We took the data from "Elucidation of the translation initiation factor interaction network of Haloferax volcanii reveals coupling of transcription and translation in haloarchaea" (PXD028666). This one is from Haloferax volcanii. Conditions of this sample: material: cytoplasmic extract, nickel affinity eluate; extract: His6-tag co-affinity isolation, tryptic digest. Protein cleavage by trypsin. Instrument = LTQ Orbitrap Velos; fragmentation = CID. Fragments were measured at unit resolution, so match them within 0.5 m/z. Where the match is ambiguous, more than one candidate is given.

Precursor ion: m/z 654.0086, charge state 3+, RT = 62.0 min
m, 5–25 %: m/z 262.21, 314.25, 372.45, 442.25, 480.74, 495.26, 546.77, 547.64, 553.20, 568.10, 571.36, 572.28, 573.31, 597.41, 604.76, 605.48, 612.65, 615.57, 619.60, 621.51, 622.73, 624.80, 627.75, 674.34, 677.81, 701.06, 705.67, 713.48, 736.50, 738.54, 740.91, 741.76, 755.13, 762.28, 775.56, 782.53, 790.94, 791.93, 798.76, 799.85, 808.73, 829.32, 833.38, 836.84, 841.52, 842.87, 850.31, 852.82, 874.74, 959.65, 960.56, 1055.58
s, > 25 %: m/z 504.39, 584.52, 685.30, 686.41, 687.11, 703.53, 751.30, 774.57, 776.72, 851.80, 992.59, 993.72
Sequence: EESNEQVRTLAAKLESR
ID confidence: 99%
Formula: C80H138N26O31
Calculated monoisotopic mass: 1959.0021 Da
Explained intensity: 29%
Backbone bonds with an ion: 7 of 16
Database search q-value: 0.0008
From protein: NAD(P)H-dependent oxidoreductase subunit E (JK351_03005, A0A8T5CJ66)
Neutral mass: 1959.004 Da
Order taken from the database: S3-N4, E5-Q6, V7-L10, A12-K13, L14-E15, S16-R17
Fragment matches: 262.21 -> y2 | 442.25 -> b4-H2O | 504.39 -> y4 | 571.36 -> b5-H2O | 572.28 -> b5-NH3 | 622.73 -> y11^2+ | 703.53 -> y6 | 751.30 -> y13^2+ | 774.57 -> y7 | 775.56 -> y7 isotope | 850.31 -> b15^2+ | 851.80 -> y15^2+